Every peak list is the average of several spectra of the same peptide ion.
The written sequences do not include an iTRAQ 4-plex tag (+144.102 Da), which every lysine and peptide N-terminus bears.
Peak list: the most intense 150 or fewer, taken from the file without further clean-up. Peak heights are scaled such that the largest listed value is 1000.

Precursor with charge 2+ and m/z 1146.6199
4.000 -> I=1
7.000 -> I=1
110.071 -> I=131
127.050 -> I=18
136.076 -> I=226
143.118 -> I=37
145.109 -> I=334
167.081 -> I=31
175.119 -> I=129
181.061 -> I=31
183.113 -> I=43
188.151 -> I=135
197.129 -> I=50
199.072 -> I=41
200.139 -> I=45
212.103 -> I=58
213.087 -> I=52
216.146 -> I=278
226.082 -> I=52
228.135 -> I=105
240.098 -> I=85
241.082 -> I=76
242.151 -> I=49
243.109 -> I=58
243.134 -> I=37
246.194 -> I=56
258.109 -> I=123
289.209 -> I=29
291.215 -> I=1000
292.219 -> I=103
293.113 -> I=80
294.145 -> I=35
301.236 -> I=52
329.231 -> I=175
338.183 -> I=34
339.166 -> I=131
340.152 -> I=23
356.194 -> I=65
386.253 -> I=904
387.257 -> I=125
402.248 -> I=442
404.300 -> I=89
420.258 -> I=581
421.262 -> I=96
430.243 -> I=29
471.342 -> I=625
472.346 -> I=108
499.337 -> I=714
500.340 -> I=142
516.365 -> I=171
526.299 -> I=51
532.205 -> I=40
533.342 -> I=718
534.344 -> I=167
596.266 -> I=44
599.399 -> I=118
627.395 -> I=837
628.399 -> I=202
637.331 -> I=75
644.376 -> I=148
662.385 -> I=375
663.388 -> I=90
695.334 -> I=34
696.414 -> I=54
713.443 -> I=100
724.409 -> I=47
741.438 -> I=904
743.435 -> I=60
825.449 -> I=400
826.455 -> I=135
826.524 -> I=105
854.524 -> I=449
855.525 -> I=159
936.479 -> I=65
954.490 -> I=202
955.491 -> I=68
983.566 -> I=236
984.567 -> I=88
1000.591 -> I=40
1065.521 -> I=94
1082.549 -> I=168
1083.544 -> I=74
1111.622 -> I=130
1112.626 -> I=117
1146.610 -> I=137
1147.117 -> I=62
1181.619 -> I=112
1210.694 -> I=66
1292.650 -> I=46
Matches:
  ALGLQNIEQVQEYEIEK 0.99
Mods: only the fixed ones; Elemental formula: C96[13C]6H166N24[15N]2O33; Monoisotopic mass: 2291.2253 Da; Matched intensity: 88%; Bond coverage: 16 of 16; Order not fixed by the main ion series: none
Annotated peaks: 136.08 immonium Y; 145.11 cleaved tag; 188.15 a(1); 200.14 int(NI-CO); 216.15 b(1); 228.14 int(NI); 240.10 int(EQ-H2O); 242.15 int(LQ); 243.11 int(QN); 243.13 int(IE); 258.11 int(EQ); 291.22 y(1); 292.22 y(1) iso1; 293.11 int(EY); 301.24 a(2); 329.23 b(2); 356.19 int(LQN); 386.25 b(3); 387.26 b(3) iso1; 402.25 y(2)-H2O; 420.26 y(2); 421.26 y(2) iso1; 471.34 a(4); 472.35 a(4) iso1; 499.34 b(4); 500.34 b(4) iso1; 533.34 y(3); 534.34 y(3) iso1; 599.40 a(5); 627.40 b(5); 628.40 b(5) iso1; 644.38 y(4)-H2O; 662.39 y(4); 663.39 y(4) iso1; 713.44 a(6); 724.41 b(6)-NH3; 741.44 b(6); 825.45 y(5); 826.46 y(5) iso1; 826.52 a(7); 854.52 b(7); 855.53 b(7) iso1; 936.48 y(6)-H2O; 954.49 y(6); 955.49 y(6) iso1; 983.57 b(8); 984.57 b(8) iso1; 1065.52 y(7)-NH3; 1082.55 y(7); 1083.54 y(7) iso1; 1111.62 b(9); 1112.63 b(9) iso1; 1146.61 precursor^2; 1147.12 precursor^2 iso1; 1181.62 y(8); 1210.69 b(10); 1292.65 y(9)-NH3

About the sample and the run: The sample derives from Plasmodium falciparum. Peptides were fragmented with HCD.